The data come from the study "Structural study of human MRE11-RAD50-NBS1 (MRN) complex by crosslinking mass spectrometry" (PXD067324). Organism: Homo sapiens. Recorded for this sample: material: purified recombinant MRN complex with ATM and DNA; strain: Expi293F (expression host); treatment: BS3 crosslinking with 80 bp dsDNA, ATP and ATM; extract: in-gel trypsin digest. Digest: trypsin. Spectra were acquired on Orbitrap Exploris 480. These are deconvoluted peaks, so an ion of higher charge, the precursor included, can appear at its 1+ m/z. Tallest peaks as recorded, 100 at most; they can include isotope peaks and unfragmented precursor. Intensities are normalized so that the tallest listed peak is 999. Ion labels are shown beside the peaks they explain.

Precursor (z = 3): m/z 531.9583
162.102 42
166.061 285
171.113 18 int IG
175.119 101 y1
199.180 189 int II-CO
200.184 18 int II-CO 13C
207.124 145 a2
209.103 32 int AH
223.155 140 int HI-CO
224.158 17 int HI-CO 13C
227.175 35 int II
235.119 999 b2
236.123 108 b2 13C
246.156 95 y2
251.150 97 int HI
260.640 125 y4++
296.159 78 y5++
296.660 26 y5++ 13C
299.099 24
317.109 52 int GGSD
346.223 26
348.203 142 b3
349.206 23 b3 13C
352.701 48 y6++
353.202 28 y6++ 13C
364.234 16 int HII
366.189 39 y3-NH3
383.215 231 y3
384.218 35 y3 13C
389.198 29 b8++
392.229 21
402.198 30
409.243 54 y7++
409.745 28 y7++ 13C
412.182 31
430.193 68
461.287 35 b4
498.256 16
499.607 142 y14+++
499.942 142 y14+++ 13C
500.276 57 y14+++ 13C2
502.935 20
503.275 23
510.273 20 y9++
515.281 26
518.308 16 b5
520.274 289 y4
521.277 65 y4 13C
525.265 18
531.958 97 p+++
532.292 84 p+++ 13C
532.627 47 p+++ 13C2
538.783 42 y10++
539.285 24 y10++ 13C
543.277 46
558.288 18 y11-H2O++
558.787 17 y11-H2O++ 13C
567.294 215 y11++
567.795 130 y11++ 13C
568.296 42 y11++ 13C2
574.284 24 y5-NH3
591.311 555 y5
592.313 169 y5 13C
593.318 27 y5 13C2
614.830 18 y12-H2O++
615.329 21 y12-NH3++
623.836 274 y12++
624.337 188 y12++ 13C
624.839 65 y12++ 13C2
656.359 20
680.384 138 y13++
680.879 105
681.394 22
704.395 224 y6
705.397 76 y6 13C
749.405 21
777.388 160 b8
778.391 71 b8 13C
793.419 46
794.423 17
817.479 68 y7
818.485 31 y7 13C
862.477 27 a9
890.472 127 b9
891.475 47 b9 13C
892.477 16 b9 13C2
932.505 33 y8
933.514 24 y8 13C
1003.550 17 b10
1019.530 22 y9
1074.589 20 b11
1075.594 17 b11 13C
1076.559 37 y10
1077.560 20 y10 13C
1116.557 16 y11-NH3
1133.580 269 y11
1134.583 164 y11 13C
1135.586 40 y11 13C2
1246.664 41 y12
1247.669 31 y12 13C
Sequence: PHIIGGSDLIAHHAR, confident
Modified residues: none; Calculated mass: 1592.8536 Da; Error: -0.3 ppm; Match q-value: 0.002; Taxon: Homo sapiens; Peptide ends: one end was not made by the enzyme